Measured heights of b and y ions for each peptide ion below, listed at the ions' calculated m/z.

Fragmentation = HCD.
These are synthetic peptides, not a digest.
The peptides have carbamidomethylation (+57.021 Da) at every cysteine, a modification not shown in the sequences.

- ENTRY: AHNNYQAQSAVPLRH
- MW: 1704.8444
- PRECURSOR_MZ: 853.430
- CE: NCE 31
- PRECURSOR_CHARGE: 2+
#m/z|RelativeIntensity|Ion
156.077|0.06|y1
209.103|0.69|b2
312.178|0.09|y2
323.146|0.17|b3
437.189|0.13|b4
522.315|1.00|y4
600.253|0.19|b5
621.383|0.12|y5
692.420|0.09|y6
728.311|0.16|b6
749.381|0.15|y13^2+
775.895|0.18|b14^2+
779.452|0.24|y7
799.348|0.07|b7
817.911|0.20|y14^2+
907.511|0.19|y8
927.407|0.12|b8
978.548|0.32|y9
1014.439|0.08|b9
1085.476|0.12|b10
1106.607|0.30|y10
1184.544|0.30|b11
1269.670|0.13|y11
1383.713|0.19|y12
1497.756|0.27|y13

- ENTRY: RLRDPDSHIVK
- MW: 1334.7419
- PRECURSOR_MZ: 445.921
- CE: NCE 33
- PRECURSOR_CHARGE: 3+
#m/z|RelativeIntensity|Ion
147.113|0.35|y1
246.181|0.15|y2
270.192|0.04|b2
271.164|0.24|b4^2+
377.204|0.16|b6^2+
420.720|0.06|b7^2+
489.249|1.00|b8^2+
533.786|0.04|y9^2+
541.320|0.05|b4
545.791|0.30|b9^2+
595.325|0.08|b10^2+
795.436|0.04|y7

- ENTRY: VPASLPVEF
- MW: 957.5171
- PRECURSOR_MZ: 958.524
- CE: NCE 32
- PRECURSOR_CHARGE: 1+
#m/z|RelativeIntensity|Ion
166.086|0.03|y1
197.128|0.71|b2
268.166|0.18|b3
295.129|0.22|y2
355.198|0.57|b4
394.197|0.06|y3
468.282|0.37|b5
491.250|1.00|y4
565.334|0.10|b6
604.334|0.10|y5
664.403|0.06|b7
691.366|0.01|y6
793.445|0.04|b8
859.456|0.04|y8

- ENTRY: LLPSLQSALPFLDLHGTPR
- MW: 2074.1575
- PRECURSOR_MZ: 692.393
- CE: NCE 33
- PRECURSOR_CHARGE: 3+
#m/z|RelativeIntensity|Ion
175.119|0.11|y1
227.175|0.17|b2
272.172|0.13|y2
284.154|0.15|y5^2+
340.696|0.09|y6^2+
430.241|0.26|y4
567.300|0.27|y5
576.812|0.67|y10^2+
633.354|0.17|y11^2+
668.872|0.08|y12^2+
680.384|0.19|y6
712.388|0.24|y13^2+
776.418|0.07|y14^2+
795.411|0.25|y7
832.960|0.08|y15^2+
876.476|0.09|y16^2+
908.495|0.10|y8
925.002|0.13|y17^2+
1055.563|0.08|y9
1152.616|1.00|y10
1265.700|0.11|y11
1423.769|0.09|y13

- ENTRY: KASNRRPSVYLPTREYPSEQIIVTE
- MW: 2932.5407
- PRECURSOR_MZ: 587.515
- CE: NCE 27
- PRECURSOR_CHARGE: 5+
#m/z|RelativeIntensity|Ion
148.060|0.44|y1
249.108|0.54|y2
348.177|0.06|y3
580.320|0.04|b10^2+
585.992|0.03|b15^3+
636.862|0.02|b11^2+
640.346|0.17|b16^3+
701.708|0.16|b18^3+
744.722|0.32|b19^3+
787.408|1.00|b20^3+
825.103|0.83|b21^3+
862.798|0.45|b22^3+
895.821|0.04|b23^3+

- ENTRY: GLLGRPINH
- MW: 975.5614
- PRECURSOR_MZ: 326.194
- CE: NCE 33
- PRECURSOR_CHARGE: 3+
#m/z|RelativeIntensity|Ion
156.077|1.00|y1
171.113|0.07|b2
270.120|0.07|y2
347.193|0.07|y6^2+
383.204|0.01|y3
403.735|0.06|y7^2+
480.257|0.04|y4
636.358|0.01|y5
693.379|0.05|y6

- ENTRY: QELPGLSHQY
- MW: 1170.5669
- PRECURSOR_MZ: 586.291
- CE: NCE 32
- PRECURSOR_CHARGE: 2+
#m/z|RelativeIntensity|Ion
182.081|0.03|y1
258.108|0.67|b2
310.140|0.11|y2
371.193|0.32|b3
401.198|0.62|y7^2+
431.725|0.04|b8^2+
447.199|0.24|y3
457.740|0.02|y8^2+
495.754|0.04|b9^2+
525.267|0.01|b5
534.231|0.19|y4
647.315|0.06|y5
704.336|0.24|y6
725.383|0.01|b7
801.389|1.00|y7
862.442|0.01|b8
914.473|0.14|y8
1043.516|0.01|y9

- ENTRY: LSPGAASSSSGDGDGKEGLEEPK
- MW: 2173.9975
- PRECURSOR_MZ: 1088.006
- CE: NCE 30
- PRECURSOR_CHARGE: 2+
#m/z|RelativeIntensity|Ion
147.113|0.01|y1
201.123|0.03|b2
244.166|0.24|y2
355.198|0.07|b4
373.208|0.03|y3
426.235|0.02|b5
497.272|0.01|b6
502.251|0.05|y4
672.356|0.04|y6
796.358|0.02|y16^2+
801.399|0.05|y7
839.874|0.04|y17^2+
875.392|0.05|y18^2+
910.911|0.04|y19^2+
939.422|0.01|y20^2+
986.515|0.12|y9
987.948|1.00|y21^2+
1158.564|0.12|y11
1273.591|0.02|y12
1330.612|0.06|y13
1417.644|0.06|y14
1504.676|0.07|y15
1591.708|0.06|y16
1678.740|0.07|y17
1749.777|0.03|y18

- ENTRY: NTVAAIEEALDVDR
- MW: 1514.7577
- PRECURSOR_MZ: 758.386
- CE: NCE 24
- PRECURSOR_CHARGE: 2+
#m/z|RelativeIntensity|Ion
175.119|0.22|y1
216.098|0.45|b2
290.146|0.13|y2
315.166|0.43|b3
386.203|0.40|b4
389.214|0.13|y3
457.241|0.40|b5
504.241|0.39|y4
530.269|0.06|y9^2+
570.325|0.20|b6
601.307|0.02|y11^2+
617.325|0.24|y5
650.841|0.09|y12^2+
688.362|0.34|y6
699.367|0.06|b7
817.405|0.40|y7
828.410|0.06|b8
899.447|0.09|b9
946.448|0.97|y8
1059.532|0.68|y9
1130.569|0.73|y10
1201.606|1.00|y11
1300.674|0.25|y12

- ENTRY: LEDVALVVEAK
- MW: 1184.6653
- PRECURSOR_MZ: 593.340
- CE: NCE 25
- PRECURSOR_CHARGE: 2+
#m/z|RelativeIntensity|Ion
147.113|0.02|y1
218.150|0.05|y2
243.134|0.55|b2
347.193|0.06|y3
358.161|0.36|b3
446.261|0.13|y4
457.229|0.10|b4
472.277|0.01|y9^2+
528.266|0.08|b5
536.798|0.01|y10^2+
545.329|0.18|y5
641.350|0.05|b6
658.413|0.28|y6
729.451|0.64|y7
740.419|0.03|b7
828.519|0.17|y8
839.487|0.01|b8
943.546|1.00|y9
968.530|0.01|b9
1039.567|0.01|b10
1072.589|0.16|y10

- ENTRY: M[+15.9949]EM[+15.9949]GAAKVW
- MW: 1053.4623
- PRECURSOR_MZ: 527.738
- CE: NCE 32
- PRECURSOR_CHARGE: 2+
#m/z|RelativeIntensity|Ion
205.097|1.00|y1
277.085|0.38|b2
304.166|0.42|y2
389.699|0.06|y7^2+
424.121|0.17|b3
432.261|0.21|y3
503.298|0.26|y4
552.179|0.23|b5
623.216|0.31|b6
631.356|0.35|y6
751.311|0.13|b7
778.392|0.27|y7
850.380|0.21|b8
907.434|0.07|y8

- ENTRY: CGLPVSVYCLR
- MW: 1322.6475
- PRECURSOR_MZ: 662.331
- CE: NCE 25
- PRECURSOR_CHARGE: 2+
#m/z|RelativeIntensity|Ion
175.119|0.02|y1
218.059|0.23|b2
331.143|0.49|b3
428.196|0.01|b4
448.234|0.02|y3
497.263|0.33|y8^2+
527.265|0.03|b5
553.805|0.05|y9^2+
611.297|0.08|y4
710.365|0.04|y5
797.397|0.19|y6
896.466|0.05|y7
993.519|1.00|y8
1106.603|0.02|y9
1163.624|0.01|y10